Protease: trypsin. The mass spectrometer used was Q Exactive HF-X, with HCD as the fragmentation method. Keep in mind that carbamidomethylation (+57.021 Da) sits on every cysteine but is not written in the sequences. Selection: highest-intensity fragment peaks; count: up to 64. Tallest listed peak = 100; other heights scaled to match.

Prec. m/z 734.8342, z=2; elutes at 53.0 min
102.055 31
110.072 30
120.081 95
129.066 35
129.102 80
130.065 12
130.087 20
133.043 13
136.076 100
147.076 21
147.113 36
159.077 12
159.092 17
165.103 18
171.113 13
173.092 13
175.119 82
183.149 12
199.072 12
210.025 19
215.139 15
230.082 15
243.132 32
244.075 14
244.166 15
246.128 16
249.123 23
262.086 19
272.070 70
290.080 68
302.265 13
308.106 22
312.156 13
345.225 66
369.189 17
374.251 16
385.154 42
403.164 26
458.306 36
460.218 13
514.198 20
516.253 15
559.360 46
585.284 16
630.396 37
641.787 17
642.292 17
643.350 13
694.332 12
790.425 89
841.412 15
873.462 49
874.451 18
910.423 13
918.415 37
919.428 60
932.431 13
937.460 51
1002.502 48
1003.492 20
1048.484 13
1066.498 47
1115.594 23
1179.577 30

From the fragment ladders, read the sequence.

The precursor at m/z 734.8342, charge 2+, has a neutral mass of 1467.654 Da.

y series read C-terminus first; origin at water plus a proton (19.018):
y1 175.119: +156.101 = R
y3 345.225: +170.106 = possibly A + V, or G + L/I
y4 458.306: +113.081 = L/I
y5 559.360: +101.054 = T
y6 630.396: +71.036 = A
y7 790.425: +160.029 = C(+57.02)
y8 937.460: +147.035 = M(+15.99)
y9 1066.498: +129.038 = E
y10 1179.577: +113.079 = L/I
Last y ion to MH+: 289.08 = possibly C(+57.02) + E

b-ion series, N-terminus onward, starting at 1.007 (a proton):
b2 290.080: +289.073 = possibly C(+57.02) + E
b3 403.164: +113.084 = L/I

Sequence with mass gaps: [289.073 Da]LEM(ox)CATL[170.106 Da]R. Each L may be isoleucine.

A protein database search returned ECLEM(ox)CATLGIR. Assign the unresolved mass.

289.073 Da is EC(cam), whose residues add up to 289.073.
170.106 Da is GI, whose residues add up to 170.106.
The whole peptide comes to 1467.652 Da, against 1467.654 measured.

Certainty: 99%
What each peak is: 175.12 y1+, 345.23 y3+, 458.31 y4+, 559.36 y5+, 630.40 y6+, 790.43 y7+, 937.46 y8+, 1066.50 y9+, 1179.58 y10+, 290.08 b2+, 403.16 b3+, 873.46 y8-CH4SO+, 1002.50 y9-CH4SO+, 1048.48 y9-H2O+, 1115.59 y10-CH4SO+, 272.07 b2-H2O+, 385.15 b3-H2O+, 514.20 b4-H2O+, 102.06 a1+, 262.09 a2+, 133.04 immonium C(cam)